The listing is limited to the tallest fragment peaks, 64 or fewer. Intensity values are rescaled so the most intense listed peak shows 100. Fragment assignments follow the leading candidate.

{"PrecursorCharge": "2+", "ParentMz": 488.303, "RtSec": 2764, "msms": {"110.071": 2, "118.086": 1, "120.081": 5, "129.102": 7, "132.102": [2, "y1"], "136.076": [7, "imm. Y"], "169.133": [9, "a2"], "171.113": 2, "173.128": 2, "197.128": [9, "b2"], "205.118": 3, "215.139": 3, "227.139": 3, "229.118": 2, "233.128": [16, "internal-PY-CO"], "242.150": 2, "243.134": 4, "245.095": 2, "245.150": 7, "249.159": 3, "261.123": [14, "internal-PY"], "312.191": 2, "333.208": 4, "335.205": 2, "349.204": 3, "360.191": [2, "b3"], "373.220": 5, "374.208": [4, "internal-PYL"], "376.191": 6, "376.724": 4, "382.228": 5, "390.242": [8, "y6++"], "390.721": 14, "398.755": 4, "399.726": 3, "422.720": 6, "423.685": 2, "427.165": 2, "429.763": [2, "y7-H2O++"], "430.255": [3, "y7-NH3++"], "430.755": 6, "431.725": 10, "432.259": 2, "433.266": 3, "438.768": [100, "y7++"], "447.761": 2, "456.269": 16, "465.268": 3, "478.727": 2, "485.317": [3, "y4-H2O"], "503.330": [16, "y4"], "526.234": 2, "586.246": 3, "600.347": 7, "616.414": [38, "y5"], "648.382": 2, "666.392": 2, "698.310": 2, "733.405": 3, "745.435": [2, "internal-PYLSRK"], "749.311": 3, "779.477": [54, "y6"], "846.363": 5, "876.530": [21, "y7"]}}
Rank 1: VPYLSRKL
Conf.: moderate
Not ruled out: VPIYSLRK (very low)
The fragments do not clearly separate these candidates.
Neutral mass: 974.591 Da

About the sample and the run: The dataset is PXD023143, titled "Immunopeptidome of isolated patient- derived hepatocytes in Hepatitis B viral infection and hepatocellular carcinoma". This sample is of Homo sapiens origin. Conditions of this sample: extract: HLA-I bound peptides (immunoprecipitation). No protease was added before measurement. Measured on Orbitrap Fusion Lumos (HCD).